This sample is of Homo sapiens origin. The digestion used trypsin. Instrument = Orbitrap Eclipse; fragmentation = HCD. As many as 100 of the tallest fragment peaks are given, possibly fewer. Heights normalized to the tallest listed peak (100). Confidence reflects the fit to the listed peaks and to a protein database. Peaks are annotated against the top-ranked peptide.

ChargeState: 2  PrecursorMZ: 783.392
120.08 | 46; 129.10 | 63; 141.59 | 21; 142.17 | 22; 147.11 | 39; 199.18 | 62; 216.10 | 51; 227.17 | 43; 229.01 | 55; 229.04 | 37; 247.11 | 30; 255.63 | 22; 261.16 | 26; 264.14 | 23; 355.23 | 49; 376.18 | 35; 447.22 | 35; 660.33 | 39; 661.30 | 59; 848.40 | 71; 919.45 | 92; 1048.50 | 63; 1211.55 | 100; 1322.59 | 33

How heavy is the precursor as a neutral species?
1564.769 Da [(m/z − 1.00728) × 2].

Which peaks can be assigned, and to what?
147.11 → y(1) +K
261.16 → y(2) +N
376.18 → y(3) +D
447.22 → y(4) +A
660.33 → y(6) +NV
848.40 → y(8) +ST
919.45 → y(9) +A
1048.50 → y(10) +E
1211.55 → y(11) +Y
227.17 → b(2) +LL
355.23 → b(3) +Q
129.10 → y(1)-H2O
1322.59 → y(12)-NH3
661.30 → y(12)-H2O^2
199.18 → a(2)
216.10 → internal TN

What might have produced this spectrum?
1. LLQYEASTNVADNK (prob. 99%)

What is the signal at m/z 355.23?
That's b(3) at m/z 355.23, in other words the first 3 residues (LLQ), charge 1+.

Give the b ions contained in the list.
b2 and b3.